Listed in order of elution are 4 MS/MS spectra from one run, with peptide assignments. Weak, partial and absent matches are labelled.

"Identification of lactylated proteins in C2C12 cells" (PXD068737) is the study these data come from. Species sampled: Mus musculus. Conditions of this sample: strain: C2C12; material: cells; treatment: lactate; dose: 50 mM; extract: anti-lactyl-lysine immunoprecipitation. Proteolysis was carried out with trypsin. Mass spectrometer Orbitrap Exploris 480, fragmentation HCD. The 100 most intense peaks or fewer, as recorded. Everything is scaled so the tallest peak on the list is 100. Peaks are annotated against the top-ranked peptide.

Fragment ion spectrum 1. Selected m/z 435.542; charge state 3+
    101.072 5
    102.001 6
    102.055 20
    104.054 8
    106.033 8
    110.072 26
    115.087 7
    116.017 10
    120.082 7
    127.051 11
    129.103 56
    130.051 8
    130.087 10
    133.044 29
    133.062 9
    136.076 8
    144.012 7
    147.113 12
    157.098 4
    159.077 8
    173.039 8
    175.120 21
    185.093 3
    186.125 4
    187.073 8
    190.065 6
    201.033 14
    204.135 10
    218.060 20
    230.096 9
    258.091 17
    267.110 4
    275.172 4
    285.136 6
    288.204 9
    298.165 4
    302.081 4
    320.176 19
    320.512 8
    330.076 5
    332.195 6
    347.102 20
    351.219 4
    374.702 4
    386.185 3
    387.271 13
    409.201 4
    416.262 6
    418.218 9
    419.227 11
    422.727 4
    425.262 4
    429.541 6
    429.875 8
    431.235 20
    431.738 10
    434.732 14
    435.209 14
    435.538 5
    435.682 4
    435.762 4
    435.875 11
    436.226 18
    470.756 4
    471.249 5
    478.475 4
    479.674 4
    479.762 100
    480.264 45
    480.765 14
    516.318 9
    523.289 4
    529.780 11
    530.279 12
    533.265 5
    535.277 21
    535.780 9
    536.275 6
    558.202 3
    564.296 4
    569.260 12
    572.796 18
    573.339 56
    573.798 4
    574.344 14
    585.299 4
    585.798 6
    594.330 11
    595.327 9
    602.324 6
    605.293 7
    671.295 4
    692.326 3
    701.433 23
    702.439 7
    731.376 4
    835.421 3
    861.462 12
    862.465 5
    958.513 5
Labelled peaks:
m/z 102.055: immonium E
m/z 133.044: a1
m/z 159.077: int GE-CO
m/z 175.120: y1
m/z 186.125: int KG
m/z 187.073: int GE
m/z 190.065: a2
m/z 218.060: b2
m/z 230.096: int PC[Carbamidomethyl]-CO
m/z 258.091: int PC[Carbamidomethyl]
m/z 288.204: y2
m/z 320.176: y8+++
m/z 320.512: y8+++ iso1
m/z 347.102: b3
m/z 351.219: y6++
m/z 386.185: int PC[Carbamidomethyl]K
m/z 387.271: y3
m/z 422.727: y7-NH3++
m/z 429.541: precursor-H2O+++
m/z 429.875: precursor-H2O+++ iso1
m/z 431.235: y7++
m/z 431.738: y7++ iso1
m/z 470.756: y8-H2O++
m/z 471.249: y8-NH3++
m/z 479.762: y8++
m/z 480.264: y8++ iso1
m/z 480.765: y8++ iso2
m/z 516.318: y4
m/z 535.277: y9-H2O++
m/z 535.780: y9-H2O++ iso1
m/z 572.796: y10++
m/z 573.339: y5
m/z 574.344: y5 iso1
m/z 701.433: y6
m/z 702.439: y6 iso1
m/z 861.462: y7
m/z 862.465: y7 iso1
m/z 958.513: y8
First choice: C[Carbamidomethyl]GEPC[Carbamidomethyl]KGEVLR
Estimated confidence: confident, 99%
Explained intensity: 55%
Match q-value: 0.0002

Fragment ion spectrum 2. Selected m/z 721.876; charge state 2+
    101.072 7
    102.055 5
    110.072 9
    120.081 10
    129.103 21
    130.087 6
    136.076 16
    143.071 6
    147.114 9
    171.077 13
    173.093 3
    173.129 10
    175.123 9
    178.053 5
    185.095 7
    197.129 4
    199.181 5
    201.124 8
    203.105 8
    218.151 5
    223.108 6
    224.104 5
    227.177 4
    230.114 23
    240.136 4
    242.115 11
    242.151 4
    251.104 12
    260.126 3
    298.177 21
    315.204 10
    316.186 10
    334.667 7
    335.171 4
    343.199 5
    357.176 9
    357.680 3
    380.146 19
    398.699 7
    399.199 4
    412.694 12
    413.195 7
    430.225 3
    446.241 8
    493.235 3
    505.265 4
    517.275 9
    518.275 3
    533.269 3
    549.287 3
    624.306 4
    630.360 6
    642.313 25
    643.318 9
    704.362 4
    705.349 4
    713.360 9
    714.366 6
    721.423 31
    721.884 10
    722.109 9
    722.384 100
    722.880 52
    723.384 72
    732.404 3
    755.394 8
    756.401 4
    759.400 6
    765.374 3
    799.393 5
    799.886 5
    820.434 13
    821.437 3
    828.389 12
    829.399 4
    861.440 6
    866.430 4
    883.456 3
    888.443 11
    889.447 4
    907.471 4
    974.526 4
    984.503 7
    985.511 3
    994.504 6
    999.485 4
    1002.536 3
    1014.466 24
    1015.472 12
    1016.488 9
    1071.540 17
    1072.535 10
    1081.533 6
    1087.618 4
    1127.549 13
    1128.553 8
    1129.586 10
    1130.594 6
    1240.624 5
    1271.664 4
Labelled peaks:
m/z 102.055: immonium E
m/z 110.072: immonium H
m/z 129.103: y1-H2O
m/z 130.087: y1-NH3
m/z 147.114: y1
m/z 185.095: b2-H2O
m/z 201.124: y2-NH3
m/z 203.105: b2
m/z 218.151: y2
m/z 298.177: b3-H2O
m/z 316.186: b3
m/z 505.265: y5
m/z 624.306: y6-H2O
m/z 642.313: y6
m/z 643.318: y6 iso1
m/z 713.360: y7
m/z 714.366: y7 iso1
m/z 828.389: y8
m/z 829.399: y8 iso1
m/z 1014.466: y9
m/z 1015.472: y9 iso1
m/z 1127.549: y10
m/z 1128.553: y10 iso1
m/z 1240.624: y11
First choice: TTIIWDAHTGEAK
Estimated confidence: fairly confident, 90%
Explained intensity: 25%
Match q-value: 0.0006
Probable second peptide in the scan: SLYSSSPGGAYVTR, 2+, precursor 722.86. Ions: y7 723.384, y8 820.434, y9 907.471, y10 994.504, y11 1081.533

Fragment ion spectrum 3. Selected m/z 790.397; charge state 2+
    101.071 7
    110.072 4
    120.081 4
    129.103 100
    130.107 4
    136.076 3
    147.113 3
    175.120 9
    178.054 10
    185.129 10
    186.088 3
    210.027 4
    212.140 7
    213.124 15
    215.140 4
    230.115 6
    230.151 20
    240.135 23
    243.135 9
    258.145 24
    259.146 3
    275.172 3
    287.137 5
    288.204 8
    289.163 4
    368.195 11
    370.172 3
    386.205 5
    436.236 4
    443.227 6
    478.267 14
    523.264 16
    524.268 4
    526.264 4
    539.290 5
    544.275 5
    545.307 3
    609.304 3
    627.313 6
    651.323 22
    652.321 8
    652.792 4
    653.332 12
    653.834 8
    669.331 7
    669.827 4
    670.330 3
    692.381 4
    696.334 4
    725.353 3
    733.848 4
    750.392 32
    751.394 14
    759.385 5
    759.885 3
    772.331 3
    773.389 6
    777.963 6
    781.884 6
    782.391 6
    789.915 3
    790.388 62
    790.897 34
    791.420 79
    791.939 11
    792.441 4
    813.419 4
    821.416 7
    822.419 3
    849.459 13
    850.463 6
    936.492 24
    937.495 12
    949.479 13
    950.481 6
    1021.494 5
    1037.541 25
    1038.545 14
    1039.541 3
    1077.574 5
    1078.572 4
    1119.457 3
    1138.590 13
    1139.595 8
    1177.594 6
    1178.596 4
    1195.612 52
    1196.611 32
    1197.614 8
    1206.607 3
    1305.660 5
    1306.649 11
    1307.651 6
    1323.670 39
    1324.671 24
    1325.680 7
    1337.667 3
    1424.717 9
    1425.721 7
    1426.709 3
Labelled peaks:
m/z 101.071: immonium Q
m/z 120.081: immonium F
m/z 175.120: y1
m/z 215.140: a2
m/z 243.135: b2
m/z 288.204: y2
m/z 539.290: y8++
m/z 545.307: y4
m/z 669.331: y10++
m/z 669.827: y10++ iso1
m/z 670.330: y10++ iso2
m/z 692.381: y5
m/z 733.848: y11++
m/z 781.884: precursor-NH3++
m/z 782.391: precursor-NH3++ iso1
m/z 821.416: y6
m/z 822.419: y6 iso1
m/z 949.479: y7
m/z 950.481: y7 iso1
m/z 1077.574: y8
m/z 1078.572: y8 iso1
m/z 1206.607: y9
m/z 1337.667: y10
First choice: LEMEKQEFEQLR
Estimated confidence: fairly confident, 90%
Explained intensity: 11%
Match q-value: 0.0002

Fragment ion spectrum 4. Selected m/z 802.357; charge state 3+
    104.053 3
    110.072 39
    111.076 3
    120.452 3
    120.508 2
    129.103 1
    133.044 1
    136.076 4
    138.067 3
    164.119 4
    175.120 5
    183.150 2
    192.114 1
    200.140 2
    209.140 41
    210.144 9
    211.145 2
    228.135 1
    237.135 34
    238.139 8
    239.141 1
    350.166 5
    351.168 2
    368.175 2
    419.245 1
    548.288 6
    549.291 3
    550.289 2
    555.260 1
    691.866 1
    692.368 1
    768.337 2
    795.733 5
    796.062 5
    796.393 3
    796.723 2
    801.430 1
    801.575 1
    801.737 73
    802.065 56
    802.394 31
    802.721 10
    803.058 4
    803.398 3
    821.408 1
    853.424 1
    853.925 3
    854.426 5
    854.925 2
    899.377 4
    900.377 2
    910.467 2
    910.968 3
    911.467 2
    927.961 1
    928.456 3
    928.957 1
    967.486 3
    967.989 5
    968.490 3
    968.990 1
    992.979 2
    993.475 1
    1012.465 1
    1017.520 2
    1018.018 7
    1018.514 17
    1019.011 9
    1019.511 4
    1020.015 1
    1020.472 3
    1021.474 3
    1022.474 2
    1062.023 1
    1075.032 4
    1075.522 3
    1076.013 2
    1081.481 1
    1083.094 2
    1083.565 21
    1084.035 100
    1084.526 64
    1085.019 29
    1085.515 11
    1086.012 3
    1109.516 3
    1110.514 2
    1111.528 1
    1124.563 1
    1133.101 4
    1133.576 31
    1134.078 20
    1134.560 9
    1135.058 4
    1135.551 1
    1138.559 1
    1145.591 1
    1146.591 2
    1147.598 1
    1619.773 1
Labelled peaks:
m/z 104.053: immonium M
m/z 129.103: y1-H2O
m/z 133.044: immonium C(cam)
m/z 200.140: a2
m/z 228.135: b2
m/z 555.260: y9++
m/z 768.337: y6
m/z 899.377: y7
m/z 900.377: y7 iso1
m/z 1012.465: y8
m/z 1109.516: y9
m/z 1110.514: y9 iso1
First choice: NLKETMC[Carbamidomethyl]SSMNPIMAQC[Carbamidomethyl]FDK
Estimated confidence: tentative, 60%
Other candidates: another sequence or form, tentative, 40%